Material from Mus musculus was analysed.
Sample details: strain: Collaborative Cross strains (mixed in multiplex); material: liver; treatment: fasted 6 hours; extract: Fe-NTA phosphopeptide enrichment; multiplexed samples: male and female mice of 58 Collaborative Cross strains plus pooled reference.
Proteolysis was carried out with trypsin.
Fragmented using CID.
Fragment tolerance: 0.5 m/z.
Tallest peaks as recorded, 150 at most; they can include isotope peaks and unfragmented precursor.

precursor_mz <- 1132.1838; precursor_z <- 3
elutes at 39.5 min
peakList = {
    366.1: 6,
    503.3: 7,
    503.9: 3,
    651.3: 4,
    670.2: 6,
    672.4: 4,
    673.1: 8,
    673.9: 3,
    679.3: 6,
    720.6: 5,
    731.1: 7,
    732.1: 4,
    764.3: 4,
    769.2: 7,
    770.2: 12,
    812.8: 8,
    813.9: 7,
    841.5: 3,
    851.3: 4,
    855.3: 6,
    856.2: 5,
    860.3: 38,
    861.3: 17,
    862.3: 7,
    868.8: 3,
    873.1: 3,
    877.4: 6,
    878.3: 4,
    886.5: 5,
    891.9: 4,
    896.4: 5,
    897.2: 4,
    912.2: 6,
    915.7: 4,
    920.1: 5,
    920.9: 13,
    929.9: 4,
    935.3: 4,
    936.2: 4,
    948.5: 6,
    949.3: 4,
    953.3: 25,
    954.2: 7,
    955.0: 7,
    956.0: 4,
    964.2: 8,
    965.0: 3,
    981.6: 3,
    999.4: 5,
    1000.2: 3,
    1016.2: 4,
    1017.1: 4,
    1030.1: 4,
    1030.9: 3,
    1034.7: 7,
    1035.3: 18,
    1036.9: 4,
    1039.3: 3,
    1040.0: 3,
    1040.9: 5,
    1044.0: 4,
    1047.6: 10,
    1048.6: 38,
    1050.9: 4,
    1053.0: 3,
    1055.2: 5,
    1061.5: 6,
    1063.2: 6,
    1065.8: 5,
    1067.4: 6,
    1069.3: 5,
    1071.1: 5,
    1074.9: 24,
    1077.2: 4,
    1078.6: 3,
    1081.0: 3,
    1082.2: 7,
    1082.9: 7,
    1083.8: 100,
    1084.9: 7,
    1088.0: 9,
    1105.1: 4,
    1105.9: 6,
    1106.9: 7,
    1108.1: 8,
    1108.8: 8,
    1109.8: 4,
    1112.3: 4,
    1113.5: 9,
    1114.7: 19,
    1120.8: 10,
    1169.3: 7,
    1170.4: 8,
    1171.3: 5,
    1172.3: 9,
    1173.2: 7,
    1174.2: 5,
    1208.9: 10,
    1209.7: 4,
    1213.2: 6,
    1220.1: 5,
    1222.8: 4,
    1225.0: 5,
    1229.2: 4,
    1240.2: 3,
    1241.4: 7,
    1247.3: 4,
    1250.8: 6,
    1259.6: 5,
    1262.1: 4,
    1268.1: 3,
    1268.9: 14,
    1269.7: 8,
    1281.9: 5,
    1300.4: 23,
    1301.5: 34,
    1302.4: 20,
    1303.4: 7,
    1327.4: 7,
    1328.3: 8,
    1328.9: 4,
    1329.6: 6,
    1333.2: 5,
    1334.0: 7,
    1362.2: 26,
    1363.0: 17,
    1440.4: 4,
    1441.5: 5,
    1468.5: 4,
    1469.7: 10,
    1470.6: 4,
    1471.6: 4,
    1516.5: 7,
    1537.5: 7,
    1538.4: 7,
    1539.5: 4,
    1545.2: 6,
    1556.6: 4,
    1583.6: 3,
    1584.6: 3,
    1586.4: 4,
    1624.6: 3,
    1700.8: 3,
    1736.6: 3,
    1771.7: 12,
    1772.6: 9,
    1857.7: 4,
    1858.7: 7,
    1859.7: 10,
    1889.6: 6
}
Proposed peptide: [+229.1629]-ANSTQEPSQQPASSGASPLSASEGPES[+79.9663]PGSSR, fairly confident; else [+229.1629]-ANSTQEPSQQPASSGASPLSASEGPESPGS[+79.9663]SR, doubtful; else [+229.1629]-ANSTQEPSQQPASSGASPLSASEGPESPGSS[+79.9663]R, doubtful
Localization is not certain.
Monoisotopic mass: 3393.5161 Da
Mass error: +4.0 ppm
Matched intensity: 19%
Bond coverage: 13 of 31
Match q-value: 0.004
Protein match: PDZ and LIM domain protein 5 (Pdlim5, Q8CI51)
Precursor neutral mass: 3393.530 Da
Fragment assignments for the first candidate:
y6+ 670.2
b5+ 731.1
b5+ iso1 732.1
y16++ 812.8
y9-H3PO4+ 855.3
b6+ 860.3
b6+ iso1 861.3
y9+ 953.3
y9+ iso1 954.2
y22++ 1047.6
y10+ 1082.2
b21++ 1113.5
y11+ 1169.3
b9+ 1172.3
b9+ iso1 1173.2
b10+ 1300.4
y13+ 1327.4
y14+ 1440.4
b12+ 1468.5
y15+ 1537.5
y15+ iso1 1538.4
b17+ 1857.7